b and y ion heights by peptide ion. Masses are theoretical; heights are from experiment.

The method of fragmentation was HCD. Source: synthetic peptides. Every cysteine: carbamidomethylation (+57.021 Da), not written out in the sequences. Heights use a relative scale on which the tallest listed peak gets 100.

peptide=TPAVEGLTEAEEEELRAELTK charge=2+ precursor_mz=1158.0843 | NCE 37
147.113 6 y(1)+
199.108 38 b(2)+
248.160 6 y(2)+
270.145 100 b(3)+
361.245 6 y(3)+
369.213 36 b(4)+
498.256 13 b(5)+
555.277 18 b(6)+
561.324 6 y(5)+
717.425 6 y(6)+
830.509 19 y(7)+
909.460 6 y(16)++
959.552 8 y(8)+
1023.516 7 y(18)++
1088.595 15 y(9)+
1107.560 5 y(20)++
1217.637 24 y(10)+
1346.680 20 y(11)+
1417.717 38 y(12)+
1546.760 29 y(13)+
1647.807 53 y(14)+
1760.891 13 y(15)+
1817.913 43 y(16)+
1946.955 28 y(17)+

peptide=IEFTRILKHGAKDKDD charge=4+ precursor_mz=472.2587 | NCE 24
134.045 2 y(1)+
243.134 10 b(2)+
249.072 1 y(2)+
374.677 1 y(7)++
377.167 1 y(3)+
443.207 7 y(8)++
465.928 1 y(12)+++
492.194 1 y(4)+
499.611 4 y(13)+++
507.254 1 y(9)++
546.654 1 b(14)+++
548.634 84 y(14)+++
563.796 1 y(10)++
591.648 100 y(15)+++
691.326 1 y(6)+
748.347 2 y(7)+
885.406 1 y(8)+

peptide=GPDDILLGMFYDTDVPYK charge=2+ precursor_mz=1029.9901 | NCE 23
147.113 4 y(1)+
270.108 3 b(3)+
310.176 2 y(2)+
385.135 13 b(4)+
407.229 100 y(3)+
498.219 34 b(5)+
506.297 17 y(4)+
611.304 32 b(6)+
621.324 4 y(5)+
668.300 1 y(11)++
722.372 8 y(6)+
724.388 65 b(7)+
781.409 16 b(8)+
837.399 11 y(7)+
895.440 5 y(15)++
912.450 26 b(9)+
1000.462 26 y(8)+
1001.479 11 y(17)++
1059.518 12 b(10)+
1147.531 35 y(9)+
1222.581 6 b(11)+
1278.571 21 y(10)+
1335.593 94 y(11)+
1337.608 5 b(12)+
1438.656 1 b(13)+
1448.677 32 y(12)+
1553.683 5 b(14)+
1561.761 18 y(13)+
1652.751 19 b(15)+
1674.845 2 y(14)+

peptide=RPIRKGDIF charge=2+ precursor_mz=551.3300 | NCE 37
166.086 17 y(1)+
326.224 6 b(5)++
367.245 6 b(3)+
412.248 100 b(7)++
468.791 9 b(8)++
473.279 6 y(8)++
579.314 5 y(5)+
945.552 38 y(8)+

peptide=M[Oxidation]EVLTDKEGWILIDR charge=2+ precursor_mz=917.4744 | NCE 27
175.119 49 y(1)+
277.085 46 b(2)+
290.146 29 y(2)+
376.154 100 b(3)+
403.230 18 y(3)+
489.238 22 b(4)+
516.314 33 y(4)+
590.285 13 b(5)+
629.398 16 y(5)+
673.359 6 y(11)++
705.312 26 b(6)+
729.901 31 y(12)++
779.435 74 y(13)++
815.477 6 y(6)+
833.407 6 b(7)+
872.499 79 y(7)+
962.450 19 b(8)+
1001.541 53 y(8)+
1129.636 47 y(9)+
1244.663 43 y(10)+
1318.635 13 b(11)+
1345.711 73 y(11)+
1458.795 30 y(12)+

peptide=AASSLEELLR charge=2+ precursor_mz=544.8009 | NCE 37
143.081 59 b(2)+
175.119 35 y(1)+
230.114 9 b(3)+
288.203 12 y(2)+
317.146 3 b(4)+
386.732 2 y(6)++
401.287 24 y(3)+
530.330 55 y(4)+
659.372 100 y(5)+
772.456 83 y(6)+
859.488 53 y(7)+
946.520 76 y(8)+
1017.557 7 y(9)+

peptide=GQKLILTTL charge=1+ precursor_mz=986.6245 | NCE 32
186.087 17 b(2)+
314.182 24 b(3)+
427.266 100 b(4)+
540.350 80 b(5)+
653.434 38 b(6)+
754.482 19 b(7)+
801.544 6 y(7)+
855.530 6 b(8)+